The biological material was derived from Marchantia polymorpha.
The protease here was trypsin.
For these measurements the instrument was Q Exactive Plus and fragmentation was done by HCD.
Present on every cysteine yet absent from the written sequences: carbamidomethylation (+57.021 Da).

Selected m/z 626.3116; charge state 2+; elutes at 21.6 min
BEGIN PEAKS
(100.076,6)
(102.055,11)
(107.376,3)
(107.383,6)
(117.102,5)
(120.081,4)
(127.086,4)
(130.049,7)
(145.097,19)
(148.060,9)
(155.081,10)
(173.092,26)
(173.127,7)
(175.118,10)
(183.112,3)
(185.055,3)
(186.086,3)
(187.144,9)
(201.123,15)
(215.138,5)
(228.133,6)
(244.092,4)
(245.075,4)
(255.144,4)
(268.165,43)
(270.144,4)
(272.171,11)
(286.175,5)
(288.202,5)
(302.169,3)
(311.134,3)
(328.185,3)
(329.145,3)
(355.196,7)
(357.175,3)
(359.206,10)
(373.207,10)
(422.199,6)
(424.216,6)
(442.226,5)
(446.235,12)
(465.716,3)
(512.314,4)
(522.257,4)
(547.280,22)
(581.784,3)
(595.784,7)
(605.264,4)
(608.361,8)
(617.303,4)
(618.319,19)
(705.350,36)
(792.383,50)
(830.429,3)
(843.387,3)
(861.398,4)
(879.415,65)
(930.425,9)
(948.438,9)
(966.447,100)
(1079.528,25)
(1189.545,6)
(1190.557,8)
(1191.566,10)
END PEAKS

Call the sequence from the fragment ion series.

Precursor: m/z 626.3116; charge: 2+; neutral mass: 1250.609 Da.

y ladder from the C-terminus, baseline water + proton = 19.018:
y1 175.118: +156.100 = R
y2 272.171: +97.053 = P
y3 359.206: +87.035 = S
y4 446.235: +87.029 = S
y6 618.319: +172.084 = possibly A + T
y8 792.383: +174.064 = perhaps S + S
y9 879.415: +87.032 = S
y10 966.447: +87.032 = S
y11 1079.528: +113.081 = L/I
Subtract the last y ion from the whole peptide (MH+): 172.09 = possibly A + T

Start at 1.007 (a proton) and follow the b series from the N-terminus:
b2 173.092: +172.085 = possibly A + T
b3 286.175: +113.083 = L/I
b4 373.207: +87.032 = S

Combined: (172.085 Da)LSS(174.064 Da)(172.084 Da)SSPR. These steps give only the mass of each gap. L stands for leucine or isoleucine, which have the same mass.

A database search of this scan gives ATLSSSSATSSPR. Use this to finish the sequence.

172.085 Da is AT, whose residues add up to 172.085.
174.064 Da is SS, whose residues add up to 174.064.
172.084 Da is AT, whose residues add up to 172.085.
Its calculated mass is 1250.610 Da, and the precursor gives 1250.609.

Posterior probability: 99%
Identified fragments: 175.118 is y1; 272.171 is y2; 359.206 is y3; 446.235 is y4; 618.319 is y6; 792.383 is y8; 879.415 is y9; 966.447 is y10; 1079.528 is y11; 173.092 is b2; 286.175 is b3; 373.207 is b4; 255.144 is y2-NH3; 861.398 is y9-H2O; 948.438 is y10-H2O; 581.784 is y12-H2O²⁺; 155.081 is b2-H2O; 268.165 is b3-H2O; 355.196 is b4-H2O; 442.226 is b5-H2O; 145.097 is a2; 617.303 is precursor-H2O²⁺; 173.127 is int. LS-CO; 183.112 is int. LS-H2O; 187.144 is int. TL-CO; 201.123 is int. LS; 215.138 is int. TL; 302.169 is int. TLS